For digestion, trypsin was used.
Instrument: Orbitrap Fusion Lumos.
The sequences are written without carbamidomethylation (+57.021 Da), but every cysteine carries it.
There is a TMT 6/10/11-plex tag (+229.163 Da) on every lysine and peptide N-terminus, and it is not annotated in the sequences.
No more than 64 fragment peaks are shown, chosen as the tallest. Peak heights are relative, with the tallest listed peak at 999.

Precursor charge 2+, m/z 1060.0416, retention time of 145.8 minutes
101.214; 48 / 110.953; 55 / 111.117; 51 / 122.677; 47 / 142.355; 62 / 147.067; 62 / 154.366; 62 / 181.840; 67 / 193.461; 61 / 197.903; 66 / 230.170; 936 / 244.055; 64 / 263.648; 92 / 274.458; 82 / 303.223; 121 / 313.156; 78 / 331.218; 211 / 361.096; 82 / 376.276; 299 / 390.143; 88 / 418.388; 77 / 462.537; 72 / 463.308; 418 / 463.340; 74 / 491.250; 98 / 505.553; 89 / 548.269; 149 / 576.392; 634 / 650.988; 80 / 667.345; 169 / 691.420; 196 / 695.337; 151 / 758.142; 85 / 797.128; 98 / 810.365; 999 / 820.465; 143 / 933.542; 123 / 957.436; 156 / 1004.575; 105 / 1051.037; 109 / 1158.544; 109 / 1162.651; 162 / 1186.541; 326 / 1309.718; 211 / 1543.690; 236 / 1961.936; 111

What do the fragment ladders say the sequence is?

The precursor has m/z 1060.0416 and charge 2+, which gives a neutral mass of 2118.069 Da.

Starting from water plus a proton (19.018), the y series reads from the C-terminus:
y1 376.276: +357.258 = K(+229.16)
y2 463.308: +87.032 = S
y3 576.392: +113.084 = L/I
y4 691.420: +115.028 = D
y5 820.465: +129.045 = E
y6 933.542: +113.077 = L/I
y7 1004.575: +71.033 = A
y9 1162.651: +158.076 = possibly A + S, or G + T
y10 1309.718: +147.067 = F
From: last y ion; to: whole peptide (MH+); difference: 809.36 = a stretch of undetermined residues

b series from the N-terminal end, starting value H+ (1.007):
b1 331.218: +330.211 = T with the terminal +229.16
b2 491.250: +160.032 = C(+57.02)
b3 548.269: +57.019 = G
b4 695.337: +147.068 = F
b5 810.365: +115.028 = D
b6 957.436: +147.071 = F
b(n) 1186.541: +229.105 = possibly Q + T
b(n) 1543.690: +357.149 = a stretch of undetermined residues
Spacing between the final b ion and MH+ minus water: 557.38 = a stretch of undetermined residues

Reading, N- to C-terminus: TCGFDF[158.076 Da]ALEDLSK (unresolved stretches are given as masses). Any L could be I.

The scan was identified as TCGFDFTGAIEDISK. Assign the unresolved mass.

Gap 158.076 -> TG (158.069)
Total: 2118.071 Da calculated, 2118.069 Da from the precursor.

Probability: 99%
Peak assignments:
376.28	y1
463.31	y2
576.39	y3
691.42	y4
820.47	y5
933.54	y6
1004.58	y7
1162.65	y9
1309.72	y10
331.22	b1
491.25	b2
548.27	b3
695.34	b4
810.37	b5
957.44	b6
1186.54	b9
1543.69	b12
303.22	a1
667.35	a4
1158.54	a9
1051.04	p-18^2
230.17	intact tag